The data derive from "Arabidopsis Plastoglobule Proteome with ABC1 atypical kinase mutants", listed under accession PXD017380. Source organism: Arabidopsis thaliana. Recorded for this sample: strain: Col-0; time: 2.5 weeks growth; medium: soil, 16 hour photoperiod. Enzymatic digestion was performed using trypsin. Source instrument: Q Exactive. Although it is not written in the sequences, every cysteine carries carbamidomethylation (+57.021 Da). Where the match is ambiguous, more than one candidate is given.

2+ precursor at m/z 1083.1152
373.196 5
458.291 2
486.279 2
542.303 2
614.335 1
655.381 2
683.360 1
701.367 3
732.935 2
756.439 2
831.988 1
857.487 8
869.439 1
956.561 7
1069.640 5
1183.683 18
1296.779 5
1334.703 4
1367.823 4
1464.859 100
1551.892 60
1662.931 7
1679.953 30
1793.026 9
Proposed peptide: MLGALQSPAINLVTTLQAPAR
Confidence: confident, 99%
Mods: none
Mass error: +5.6 ppm
Matched intensity: 96%
Bonds covered: 12 of 20
Measured neutral mass: 2164.216 Da
Order not fixed by the main ion series: M1-A4, T15-L16, Q17-R21
Peak annotations:
b4 373.196
b5 486.279
y5 542.303
b6 614.335
b7-H2O 683.360
b7 701.367
y14^2 732.935
y7 756.439
y8 857.487
y9 956.561
y10 1069.640
y11 1183.683
y12 1296.779
y13 1367.823
y14 1464.859
y15 1551.892
y16-NH3 1662.931
y16 1679.953
y17 1793.026